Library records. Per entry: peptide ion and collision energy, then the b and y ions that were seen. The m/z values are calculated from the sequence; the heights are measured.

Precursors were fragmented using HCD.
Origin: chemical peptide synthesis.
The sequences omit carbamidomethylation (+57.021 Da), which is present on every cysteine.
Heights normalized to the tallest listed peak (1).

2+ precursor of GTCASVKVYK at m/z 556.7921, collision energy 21
147.113  0.20 y1+ / 159.076  0.14 b2+ / 310.176  0.19 y2+
319.107  0.13 b3+ / 390.144  0.10 b4+ / 409.245  0.08 y3+
477.176  0.04 b5+ / 477.758  1.00 y8++ / 483.739  0.01 b9++
528.281  0.13 y9++ / 537.340  0.10 y4+ / 576.245  0.05 b6+
636.408  0.10 y5+ / 704.340  0.02 b7+ / 723.440  0.35 y6+
794.477  0.34 y7+ / 803.408  0.17 b8+ / 954.508  0.24 y8+
966.471  0.20 b9+

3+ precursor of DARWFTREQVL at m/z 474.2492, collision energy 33
132.102  0.35 y1+ / 187.071  0.03 b2+ / 231.170  0.03 y2+
265.130  0.01 b4++ / 338.664  0.01 b5++ / 343.172  0.03 b3+
389.188  0.01 b6++ / 446.748  0.01 y7++ / 467.238  0.04 b7++
529.252  0.03 b4+ / 531.759  0.23 b8++ / 595.789  1.00 b9++
617.838  0.01 y9++ / 644.373  0.01 y5+ / 645.323  0.14 b10++
676.320  0.01 b5+ / 745.420  0.01 y6+ / 777.368  0.01 b6+
1062.512  0.01 b8+ / 1190.570  0.01 b9+

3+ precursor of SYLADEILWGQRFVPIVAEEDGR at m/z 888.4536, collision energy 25
232.140  0.09 y2+ / 251.103  0.36 b2+ / 347.167  0.01 y3+
364.187  0.24 b3+ / 435.224  0.09 b4+ / 476.210  0.03 y4+
493.251  0.33 y9++ / 550.251  0.04 b5+ / 605.253  0.04 y5+
676.290  0.11 y6+ / 679.293  0.07 b6+ / 694.370  0.05 y12++
716.865  0.26 b12++ / 758.399  0.06 y13++ / 775.358  0.18 y7+
786.910  0.34 y14++ / 790.399  0.09 b13++ / 792.377  0.10 b7+
839.933  0.06 b14++ / 879.950  0.41 y15++ / 888.459  1.00 b15++
905.461  0.08 b8+ / 936.492  0.34 y16++ / 985.495  0.93 y9+
993.034  0.12 y17++ / 1057.555  0.10 y18++ / 1084.563  0.03 y10+
1091.541  0.06 b9+ / 1115.069  0.29 y19++ / 1150.587  0.41 y20++
1207.129  0.26 y21++ / 1231.632  0.04 y11+ / 1579.790  0.02 b13+
1678.859  0.07 b14+

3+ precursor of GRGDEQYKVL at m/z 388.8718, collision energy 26
132.102  0.64 y1+ / 193.593  0.09 b4++ / 214.130  0.07 b2+
231.170  0.12 y2+ / 258.114  0.13 b5++ / 271.151  0.08 b3+
322.143  0.06 b6++ / 359.265  0.35 y3+ / 386.178  1.00 b4+
467.723  0.04 b8++ / 515.221  0.72 b5+ / 517.257  0.53 b9++
522.329  0.52 y4+ / 643.279  0.26 b6+ / 806.343  0.38 b7+
934.438  0.13 b8+

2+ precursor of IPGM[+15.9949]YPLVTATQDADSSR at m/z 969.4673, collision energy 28
175.119  0.03 y1+ / 211.144  0.08 b2+ / 268.166  0.02 b3+
349.183  0.14 y3+ / 415.201  0.19 b4+ / 464.210  0.02 y4+
535.247  0.16 y5+ / 578.264  0.39 b5+ / 650.274  0.08 y6+
675.317  0.02 b6+ / 680.839  0.10 y13++ / 762.370  0.09 y14++
778.333  0.02 y7+ / 788.401  0.06 b7+ / 864.399  0.03 y16++
879.380  0.13 y8+ / 887.470  0.15 b8+ / 912.925  1.00 y17++
950.417  0.19 y9+ / 1051.465  0.58 y10+ / 1059.554  0.02 b10+
1150.533  0.19 y11+ / 1263.618  0.04 y12+ / 1360.670  0.84 y13+
1523.734  0.11 y14+ / 1727.791  0.03 y16+

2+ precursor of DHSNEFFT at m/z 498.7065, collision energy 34
120.066  0.67 y1+ / 253.093  0.55 b2+ / 267.134  0.27 y2+
292.109  0.04 b5++ / 340.125  0.16 b3+ / 454.168  0.14 b4+
583.211  1.00 b5+ / 730.279  0.52 b6+ / 877.348  0.07 b7+

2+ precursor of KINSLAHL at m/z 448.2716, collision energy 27
132.102  0.04 y1+ / 242.186  0.12 b2+ / 269.161  0.57 y2+
278.676  0.01 b5++ / 314.195  0.01 b6++ / 340.198  0.18 y3+
356.229  0.03 b3+ / 382.724  1.00 b7++ / 384.224  0.01 y7++
443.261  0.02 b4+ / 453.282  0.06 y4+ / 540.314  0.15 y5+
556.345  0.05 b5+ / 627.382  0.59 b6+ / 654.357  0.91 y6+
764.441  0.11 b7+ / 767.441  0.53 y7+

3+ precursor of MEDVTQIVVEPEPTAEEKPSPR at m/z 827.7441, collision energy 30
175.119  0.08 y1+ / 261.090  0.19 b2+ / 272.172  0.04 y2+
376.117  0.65 b3+ / 456.257  0.26 y4+ / 457.241  0.07 y8++
475.186  0.17 b4+ / 556.291  0.70 y10++ / 576.233  0.10 b5+
584.352  0.12 y5+ / 669.338  1.00 y12++ / 704.292  0.09 b6+
713.394  0.12 y6+ / 733.860  0.30 y13++ / 783.394  0.25 y14++
817.376  0.11 b7+ / 832.928  0.38 y15++ / 842.437  0.08 y7+
889.470  0.14 y16++ / 916.444  0.07 b8+ / 953.499  0.15 y17++
1004.023  0.11 y18++ / 1111.574  0.37 y10+ / 1240.617  0.10 y11+
1337.670  0.52 y12+ / 1466.712  0.11 y13+ / 1467.704  0.14 b13+
1565.781  0.07 y14+ / 1664.849  0.05 y15+

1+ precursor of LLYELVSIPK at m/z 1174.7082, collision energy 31
244.166  0.19 y2+ / 444.282  0.71 y4+ / 519.281  0.42 b4+
543.350  0.12 y5+ / 632.365  0.74 b5+ / 656.434  0.12 y6+
731.434  1.00 b6+ / 818.466  0.93 b7+ / 931.550  0.40 b8+
948.540  0.11 y8+

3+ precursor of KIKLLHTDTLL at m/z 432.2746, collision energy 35
132.102  1.00 y1+ / 242.186  0.12 b2+ / 245.186  0.03 y2+
367.258  0.09 b6++ / 370.281  0.02 b3+ / 417.782  0.06 b7++
475.295  0.44 b8++ / 483.365  0.04 b4+ / 525.819  0.34 b9++
582.361  0.04 b10++ / 596.449  0.06 b5+ / 733.508  0.09 b6+
949.583  0.03 b8+ / 1050.631  0.03 b9+

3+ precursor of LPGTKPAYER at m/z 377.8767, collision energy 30
175.119  0.10 y1+ / 211.144  0.01 b2+ / 234.116  0.01 y3++
304.162  0.04 y2+ / 318.161  0.11 y5++ / 369.213  0.01 b4+
382.208  0.08 y6++ / 432.732  0.01 y7++ / 461.243  0.25 y8++
467.225  0.12 y3+ / 509.769  0.22 y9++ / 538.262  0.12 y4+
635.315  1.00 y5+ / 763.410  0.06 y6+ / 864.457  0.03 y7+
921.479  0.07 y8+

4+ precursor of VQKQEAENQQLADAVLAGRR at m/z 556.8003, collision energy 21
175.119  0.01 y1+ / 228.134  0.35 b2+ / 230.143  0.01 y4++
242.648  0.01 b4++ / 307.169  0.04 b5++ / 310.182  0.01 y9+++
342.687  0.13 b6++ / 347.877  0.01 y10+++ / 356.229  0.02 b3+
371.738  0.07 y7++ / 388.242  0.01 y3+ / 390.563  0.04 y11+++
407.209  0.17 b7++ / 429.251  0.07 y8++ / 433.249  0.11 y12+++
464.230  0.18 b8++ / 464.770  0.51 y9++ / 471.264  0.27 y13+++
484.288  0.02 b4+ / 514.278  0.12 y14+++ / 521.312  1.00 y10++
528.259  0.36 b9++ / 537.957  0.09 y15+++ / 580.971  0.02 y16+++
585.341  0.98 y11++ / 592.289  0.22 b10++ / 613.330  0.06 b5+
623.657  0.03 y17+++ / 648.831  0.06 b11++ / 649.370  0.30 y12++
666.356  0.68 y18+++ / 684.367  0.06 b6+ / 706.392  0.31 y13++
709.042  0.24 y19+++ / 741.863  0.01 b13++ / 770.913  0.08 y14++
777.381  0.01 b14++ / 806.432  0.02 y15++ / 813.410  0.08 b7+
927.453  0.04 b8+ / 934.982  0.01 y17++ / 1055.512  0.01 b9+